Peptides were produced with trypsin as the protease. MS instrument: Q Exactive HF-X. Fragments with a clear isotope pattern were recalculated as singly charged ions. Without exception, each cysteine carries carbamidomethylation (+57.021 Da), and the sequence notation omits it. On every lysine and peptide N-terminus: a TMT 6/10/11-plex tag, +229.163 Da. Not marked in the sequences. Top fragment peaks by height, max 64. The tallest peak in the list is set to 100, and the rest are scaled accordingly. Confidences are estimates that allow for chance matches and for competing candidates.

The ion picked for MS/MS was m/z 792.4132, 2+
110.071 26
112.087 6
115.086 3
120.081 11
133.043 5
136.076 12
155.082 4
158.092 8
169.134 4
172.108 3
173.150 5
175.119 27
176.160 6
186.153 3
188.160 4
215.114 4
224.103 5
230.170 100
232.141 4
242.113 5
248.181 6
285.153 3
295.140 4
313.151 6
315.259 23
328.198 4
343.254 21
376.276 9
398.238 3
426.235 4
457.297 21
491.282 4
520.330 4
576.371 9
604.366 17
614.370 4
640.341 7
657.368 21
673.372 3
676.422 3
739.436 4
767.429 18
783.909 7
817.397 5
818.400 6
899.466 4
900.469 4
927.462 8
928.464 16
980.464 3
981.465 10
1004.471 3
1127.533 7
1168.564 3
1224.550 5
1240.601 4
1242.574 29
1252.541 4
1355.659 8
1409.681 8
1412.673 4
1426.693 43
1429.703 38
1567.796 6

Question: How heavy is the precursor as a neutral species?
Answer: Take the m/z, subtract 1.00728, multiply what remains by 2, and you get 1582.812 Da.

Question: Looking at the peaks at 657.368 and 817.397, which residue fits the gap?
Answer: The peaks are 160.029 apart, matching cysteine (C) with carbamidomethylation with residue mass 160.031.

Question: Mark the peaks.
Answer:
* 230.170 = intact tag
* 175.119 = y1
* 315.259 = a1
* 343.254 = b1
* 657.368 = y7
* 457.297 = b2
* 767.429 = b4
* 604.366 = b3
* 136.076 = Y immonium
* 120.081 = F immonium
* 576.371 = a3
* 927.462 = b5
* 158.092 = y1-NH3
* 1127.533 = y10
* 640.341 = y7-NH3
* 112.087 = R-NH3 immonium
* 313.151 = int(PGSA)
* 1224.550 = y11-NH3
* 242.113 = int(PGS)
* 133.043 = C(cam) immonium
* 224.103 = int(PGS-H2O)
* 817.397 = y8
* 900.469 = a5 iso1
* 899.466 = a5
* 426.235 = int(PGSAL)
* 232.141 = y2
* 328.198 = y3-NH3
* 215.114 = y2-NH3
* 739.436 = a4
* 1168.564 = b8
* 980.464 = y9

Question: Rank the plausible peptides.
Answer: {"INFYCPGSALGR": "firm"}